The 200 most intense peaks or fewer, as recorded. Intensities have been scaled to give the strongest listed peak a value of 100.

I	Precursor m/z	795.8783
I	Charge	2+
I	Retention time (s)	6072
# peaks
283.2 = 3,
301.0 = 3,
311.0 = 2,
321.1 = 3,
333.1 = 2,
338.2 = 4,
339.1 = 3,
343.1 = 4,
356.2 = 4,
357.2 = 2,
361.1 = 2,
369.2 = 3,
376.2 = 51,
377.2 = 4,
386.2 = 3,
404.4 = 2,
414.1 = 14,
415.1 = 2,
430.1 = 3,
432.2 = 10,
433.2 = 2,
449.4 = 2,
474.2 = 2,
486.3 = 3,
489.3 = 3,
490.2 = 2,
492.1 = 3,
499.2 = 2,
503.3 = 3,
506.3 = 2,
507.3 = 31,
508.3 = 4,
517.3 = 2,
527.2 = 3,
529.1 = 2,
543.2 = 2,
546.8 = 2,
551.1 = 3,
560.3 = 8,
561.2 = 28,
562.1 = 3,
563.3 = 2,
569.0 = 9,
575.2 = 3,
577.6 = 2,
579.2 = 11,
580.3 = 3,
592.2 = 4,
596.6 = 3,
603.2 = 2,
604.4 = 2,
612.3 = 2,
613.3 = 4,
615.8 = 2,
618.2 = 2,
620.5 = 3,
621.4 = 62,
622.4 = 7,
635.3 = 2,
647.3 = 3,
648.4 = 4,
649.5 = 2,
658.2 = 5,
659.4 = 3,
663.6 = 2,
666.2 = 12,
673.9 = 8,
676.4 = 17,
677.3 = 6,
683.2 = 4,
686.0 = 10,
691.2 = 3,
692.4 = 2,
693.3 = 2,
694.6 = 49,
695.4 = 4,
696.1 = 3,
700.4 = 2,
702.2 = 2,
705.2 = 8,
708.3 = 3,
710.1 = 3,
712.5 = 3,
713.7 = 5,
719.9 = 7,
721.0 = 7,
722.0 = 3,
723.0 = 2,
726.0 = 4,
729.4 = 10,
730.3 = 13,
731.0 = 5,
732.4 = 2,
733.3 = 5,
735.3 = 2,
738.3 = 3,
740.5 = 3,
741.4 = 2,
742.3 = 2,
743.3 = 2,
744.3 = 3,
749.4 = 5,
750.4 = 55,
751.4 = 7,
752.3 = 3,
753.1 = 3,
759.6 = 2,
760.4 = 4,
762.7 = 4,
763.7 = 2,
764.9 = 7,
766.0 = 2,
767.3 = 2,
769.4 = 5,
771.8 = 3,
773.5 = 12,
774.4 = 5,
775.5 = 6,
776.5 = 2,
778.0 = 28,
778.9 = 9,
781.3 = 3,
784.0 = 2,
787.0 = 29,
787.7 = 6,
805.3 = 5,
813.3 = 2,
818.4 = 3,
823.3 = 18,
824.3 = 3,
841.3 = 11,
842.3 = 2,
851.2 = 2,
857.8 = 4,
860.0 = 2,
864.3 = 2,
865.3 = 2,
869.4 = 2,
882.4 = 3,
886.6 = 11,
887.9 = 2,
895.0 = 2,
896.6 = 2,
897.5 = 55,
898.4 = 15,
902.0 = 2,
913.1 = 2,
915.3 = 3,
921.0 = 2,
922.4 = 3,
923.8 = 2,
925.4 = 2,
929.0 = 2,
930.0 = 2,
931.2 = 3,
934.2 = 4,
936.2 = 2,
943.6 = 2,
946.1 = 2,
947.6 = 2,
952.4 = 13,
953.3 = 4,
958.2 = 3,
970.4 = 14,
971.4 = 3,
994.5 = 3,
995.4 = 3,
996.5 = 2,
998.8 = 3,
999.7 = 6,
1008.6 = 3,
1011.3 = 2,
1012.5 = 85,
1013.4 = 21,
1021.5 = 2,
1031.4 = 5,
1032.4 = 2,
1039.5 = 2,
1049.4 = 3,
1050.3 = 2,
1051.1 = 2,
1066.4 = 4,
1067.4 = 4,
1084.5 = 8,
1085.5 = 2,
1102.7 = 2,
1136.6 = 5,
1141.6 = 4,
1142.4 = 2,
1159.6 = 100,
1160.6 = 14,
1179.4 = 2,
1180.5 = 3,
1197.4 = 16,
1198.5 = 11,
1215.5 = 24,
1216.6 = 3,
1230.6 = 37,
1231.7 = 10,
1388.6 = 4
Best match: MAGTAFDFENMK[+229.1629]
Conf.: secure
Could also be: none in contention
Modifications: a TMT 6/10/11-plex tag on K12; Monoisotopic mass: 1589.7421 Da; Precursor error: -0.0 ppm; Matched intensity: 59%; Species: Homo sapiens; Order taken from the database: M1-A2, G3-T4
Annotated peaks: 343.1: b4-H2O, 361.1: b4, 376.2: y1, 377.2: y1+i, 414.1: b5-H2O, 415.1: b5-H2O+i, 432.2: b5, 433.2: b5+i, 507.3: y2, 508.3: y2+i, 561.2: b6-H2O, 562.1: b6-H2O+i, 579.2: b6, 621.4: y3, 622.4: y3+i, 676.4: b7-H2O, 677.3: b7-H2O+i, 686.0: y10-H2O^2, 750.4: y4, 751.4: y4+i, 787.0: precursor-H2O^2, 823.3: b8-H2O, 824.3: b8-H2O+i, 841.3: b8, 842.3: b8+i, 897.5: y5, 898.4: y5+i, 952.4: b9-H2O, 953.3: b9-H2O+i, 970.4: b9, 971.4: b9+i, 994.5: y6-H2O, 1012.5: y6, 1013.4: y6+i, 1067.4: b10-NH3, 1084.5: b10, 1085.5: b10+i, 1141.6: y7-H2O, 1142.4: y7-H2O+i, 1159.6: y7, 1160.6: y7+i, 1197.4: b11-H2O, 1215.5: b11, 1216.6: b11+i, 1230.6: y8, 1231.7: y8+i, 1388.6: y10

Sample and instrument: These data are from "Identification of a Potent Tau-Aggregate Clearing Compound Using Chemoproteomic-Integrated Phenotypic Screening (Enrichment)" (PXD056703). Sample source (organism): Homo sapiens. Experimental condition: strain: SH-SY5Y; material: cell lysate; extract: streptavidin enrichment of probe-labelled proteins. Proteolysis was carried out with trypsin. How were the spectra acquired? On Orbitrap Fusion Lumos, using CID. Low-resolution MS/MS; allow 0.5 m/z on fragment masses.